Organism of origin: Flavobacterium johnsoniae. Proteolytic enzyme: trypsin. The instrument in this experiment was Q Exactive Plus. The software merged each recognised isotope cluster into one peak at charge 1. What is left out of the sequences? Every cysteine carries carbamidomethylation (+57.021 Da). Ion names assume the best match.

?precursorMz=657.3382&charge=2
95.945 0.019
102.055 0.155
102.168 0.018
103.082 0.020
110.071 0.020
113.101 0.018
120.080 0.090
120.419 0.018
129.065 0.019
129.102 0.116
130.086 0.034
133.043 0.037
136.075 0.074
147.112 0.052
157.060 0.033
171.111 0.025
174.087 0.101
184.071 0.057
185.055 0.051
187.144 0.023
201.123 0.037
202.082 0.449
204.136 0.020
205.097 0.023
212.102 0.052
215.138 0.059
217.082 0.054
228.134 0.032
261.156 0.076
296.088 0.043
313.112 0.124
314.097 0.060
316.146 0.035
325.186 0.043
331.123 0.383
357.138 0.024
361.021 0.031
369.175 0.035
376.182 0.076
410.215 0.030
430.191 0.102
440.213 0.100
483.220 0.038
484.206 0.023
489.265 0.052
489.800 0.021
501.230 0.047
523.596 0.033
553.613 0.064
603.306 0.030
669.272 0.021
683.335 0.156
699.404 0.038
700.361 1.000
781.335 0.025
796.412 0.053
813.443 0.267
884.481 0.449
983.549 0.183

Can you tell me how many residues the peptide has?
It has 12 residues.

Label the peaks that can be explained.
mz,ion
147.112,y1 +K
261.156,y2 +N
376.182,y3 +D
489.265,y4 +L
603.306,y5 +N
700.361,y6 +P
813.443,y7 +L
884.481,y8 +A
983.549,y9 +V
202.082,b2 +NS
331.123,b3 +E
430.191,b4 +V
501.230,b5 +A
129.102,y1-H2O
130.086,y1-NH3
683.335,y6-NH3
796.412,y7-NH3
184.071,b2-H2O
185.055,b2-NH3
313.112,b3-H2O
314.097,b3-NH3
483.220,b5-H2O
484.206,b5-NH3
174.087,a2
171.111,int VA
212.102,int PN
217.082,int SE
228.134,int NL
325.186,int LPN
440.213,int PNLD
102.055,immonium E

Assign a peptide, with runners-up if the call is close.
NSEVALPNLDNK
Match confidence: confident

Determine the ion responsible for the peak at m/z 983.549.
The peak at m/z 983.549 is y9: the last 9 residues (VALPNLDNK), charge 1+.

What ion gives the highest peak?
That peak, m/z 700.361, is y6: the last 6 residues (PNLDNK), charge 1+.

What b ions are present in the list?
b2, b3, b4 and b5.